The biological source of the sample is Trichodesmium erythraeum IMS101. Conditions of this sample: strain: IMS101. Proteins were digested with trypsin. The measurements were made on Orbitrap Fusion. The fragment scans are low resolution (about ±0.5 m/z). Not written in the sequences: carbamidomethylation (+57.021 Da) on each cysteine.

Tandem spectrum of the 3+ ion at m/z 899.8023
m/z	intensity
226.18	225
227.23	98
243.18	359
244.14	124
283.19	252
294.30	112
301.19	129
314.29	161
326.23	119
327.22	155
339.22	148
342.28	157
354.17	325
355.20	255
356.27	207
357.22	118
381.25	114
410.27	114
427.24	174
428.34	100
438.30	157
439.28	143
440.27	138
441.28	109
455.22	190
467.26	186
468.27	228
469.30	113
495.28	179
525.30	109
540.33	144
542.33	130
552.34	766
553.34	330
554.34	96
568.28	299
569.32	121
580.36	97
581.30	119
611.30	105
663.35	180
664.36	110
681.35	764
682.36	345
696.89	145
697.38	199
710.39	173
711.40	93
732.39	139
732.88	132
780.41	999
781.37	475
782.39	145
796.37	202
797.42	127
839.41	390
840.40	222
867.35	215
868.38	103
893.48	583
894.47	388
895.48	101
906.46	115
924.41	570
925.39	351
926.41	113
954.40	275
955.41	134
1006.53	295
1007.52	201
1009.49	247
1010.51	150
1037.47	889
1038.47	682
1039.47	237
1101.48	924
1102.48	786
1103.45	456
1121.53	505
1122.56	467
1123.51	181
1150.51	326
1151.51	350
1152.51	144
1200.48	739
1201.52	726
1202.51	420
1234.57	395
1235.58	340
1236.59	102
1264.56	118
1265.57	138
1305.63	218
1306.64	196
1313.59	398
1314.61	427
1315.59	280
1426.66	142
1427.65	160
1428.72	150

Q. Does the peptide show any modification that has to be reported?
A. The answer is no.

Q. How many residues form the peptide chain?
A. A total of 26 residues.

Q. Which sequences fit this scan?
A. MEGHLLDAGLINQALDLIVEGGGSFK, 0.99

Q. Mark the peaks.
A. y8+ 780.41, b10+ 1037.47, y6+ 552.34, y7+ or b6+ 681.35, b10+ iso1 1038.47, y9+ 893.48, b9+ 924.41, y11+ 1121.53, y8+ iso1 781.37, y12+ 1234.57, y9+ iso1 894.47, b9+ iso1 925.39, y12+ iso1 1235.58, y6+ iso1 553.34, b11+ 1150.51, b5+ 568.28, y10+ 1006.53, y13+ 1305.63, b8+ 867.35, b7+ 796.37, y10+ iso1 1007.52, y13+ iso1 1306.64, b4+ 455.22, b6-H2O+ or y7-H2O+ 663.35, y5+ 495.28, y4+ 438.30, b13++ 696.89, b14++ 732.39, b7+ iso1 797.42, b5+ iso1 569.32, b12+ 1264.56, b9-H2O+ 906.46, y3+ 381.25, y2+ 294.30, b8+ iso1 868.38